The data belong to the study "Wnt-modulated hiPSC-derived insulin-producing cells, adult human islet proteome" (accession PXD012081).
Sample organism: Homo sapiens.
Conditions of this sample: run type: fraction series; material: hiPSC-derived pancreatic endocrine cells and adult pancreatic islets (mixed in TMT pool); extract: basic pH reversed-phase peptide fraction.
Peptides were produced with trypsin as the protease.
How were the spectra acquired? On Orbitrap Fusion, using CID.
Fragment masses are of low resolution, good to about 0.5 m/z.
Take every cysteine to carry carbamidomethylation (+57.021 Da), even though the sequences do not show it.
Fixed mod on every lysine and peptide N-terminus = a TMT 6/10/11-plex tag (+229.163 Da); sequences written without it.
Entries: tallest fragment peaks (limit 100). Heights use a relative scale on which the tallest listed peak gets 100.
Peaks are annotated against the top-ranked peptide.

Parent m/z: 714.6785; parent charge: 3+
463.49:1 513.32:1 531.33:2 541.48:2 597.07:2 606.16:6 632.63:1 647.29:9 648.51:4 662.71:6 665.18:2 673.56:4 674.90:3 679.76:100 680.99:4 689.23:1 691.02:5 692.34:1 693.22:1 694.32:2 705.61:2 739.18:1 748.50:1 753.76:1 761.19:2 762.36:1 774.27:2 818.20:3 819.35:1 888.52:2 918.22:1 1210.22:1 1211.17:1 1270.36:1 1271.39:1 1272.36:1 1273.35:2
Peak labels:
647.29  y5
673.56  b5
774.27  b6 +T
541.48  b9^2 +SGY
606.16  b10^2 +E
662.71  b11^2 +I
691.02  b12^2 +G
Sequences that fit:
1) VDSAATSGYEIGN[+0.9840]PPDYR (leaning, 80%)